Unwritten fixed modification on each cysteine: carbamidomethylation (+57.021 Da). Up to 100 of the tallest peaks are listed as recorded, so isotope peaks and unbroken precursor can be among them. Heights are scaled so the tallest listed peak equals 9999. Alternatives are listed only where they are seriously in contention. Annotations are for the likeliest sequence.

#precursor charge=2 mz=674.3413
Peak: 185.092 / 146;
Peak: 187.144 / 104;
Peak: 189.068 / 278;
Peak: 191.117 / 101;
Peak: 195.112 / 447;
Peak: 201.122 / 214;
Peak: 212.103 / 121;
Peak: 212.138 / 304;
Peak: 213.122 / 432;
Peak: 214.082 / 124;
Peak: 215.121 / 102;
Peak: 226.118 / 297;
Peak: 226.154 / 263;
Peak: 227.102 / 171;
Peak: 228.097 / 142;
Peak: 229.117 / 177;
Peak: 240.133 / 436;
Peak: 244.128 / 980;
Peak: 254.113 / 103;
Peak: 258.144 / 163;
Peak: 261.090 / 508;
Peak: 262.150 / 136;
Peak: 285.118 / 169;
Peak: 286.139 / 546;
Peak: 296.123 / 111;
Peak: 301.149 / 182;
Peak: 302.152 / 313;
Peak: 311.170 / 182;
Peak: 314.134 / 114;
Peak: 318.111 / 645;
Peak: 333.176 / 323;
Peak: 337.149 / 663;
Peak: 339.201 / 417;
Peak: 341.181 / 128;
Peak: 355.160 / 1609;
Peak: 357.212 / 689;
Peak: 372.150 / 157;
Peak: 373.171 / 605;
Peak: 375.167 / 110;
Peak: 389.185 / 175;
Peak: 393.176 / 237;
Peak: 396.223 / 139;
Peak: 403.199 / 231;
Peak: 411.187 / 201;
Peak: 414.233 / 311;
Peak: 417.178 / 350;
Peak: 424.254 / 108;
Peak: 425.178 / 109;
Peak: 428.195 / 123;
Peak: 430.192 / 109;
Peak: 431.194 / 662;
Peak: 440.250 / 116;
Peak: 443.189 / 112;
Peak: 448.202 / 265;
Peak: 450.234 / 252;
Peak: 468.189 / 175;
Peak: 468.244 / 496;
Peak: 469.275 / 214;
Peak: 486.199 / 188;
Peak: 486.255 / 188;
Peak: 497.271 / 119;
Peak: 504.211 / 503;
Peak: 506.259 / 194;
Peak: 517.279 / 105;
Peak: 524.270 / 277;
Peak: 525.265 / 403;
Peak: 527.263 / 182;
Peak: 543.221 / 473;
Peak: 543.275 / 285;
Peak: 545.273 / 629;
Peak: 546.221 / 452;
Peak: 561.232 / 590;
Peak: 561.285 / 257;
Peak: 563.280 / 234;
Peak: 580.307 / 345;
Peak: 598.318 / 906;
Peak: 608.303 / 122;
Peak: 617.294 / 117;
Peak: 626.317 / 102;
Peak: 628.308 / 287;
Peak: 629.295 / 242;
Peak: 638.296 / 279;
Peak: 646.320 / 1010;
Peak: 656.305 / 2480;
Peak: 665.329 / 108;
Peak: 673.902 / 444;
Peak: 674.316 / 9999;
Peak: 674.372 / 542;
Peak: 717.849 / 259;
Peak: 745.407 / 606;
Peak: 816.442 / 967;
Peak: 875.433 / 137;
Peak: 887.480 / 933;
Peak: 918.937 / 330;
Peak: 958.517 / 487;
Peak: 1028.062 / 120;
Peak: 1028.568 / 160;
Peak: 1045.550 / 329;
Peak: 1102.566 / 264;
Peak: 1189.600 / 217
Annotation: 333.176: y3, 448.202: y4, 561.285: y5, 745.407: y7, 816.442: y8, 887.480: y9, 958.517: y10, 1045.550: y11, 1102.566: y12, 1189.600: y13, 258.144: y2-H2O, 430.192: y4-H2O, 543.275: y5-H2O, 228.097: b3-H2O, 285.118: b4-H2O, 372.150: b5-H2O, 443.189: b6-H2O, 665.329: precursor-H2O²⁺, 286.139: int(LDG), 301.149: int(SAAA)
Candidates, best first: {"GTSGSAAAALLDGEK": 0.99}
Error: +0.2 ppm
Matched intensity: 15%
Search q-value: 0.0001
Protein match: Spo7-like protein (CTHT_0038020, G0S894)
Organism: Chaetomium thermophilum
Residues the ladder does not order: G1-T2, A9-L10, G13-K15

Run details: Sample: Thermochaetoides thermophila. Sample conditions: material: purified mitochondrial complex I. Digestion: trypsin. Instrument = Orbitrap Fusion Lumos; fragmentation = HCD.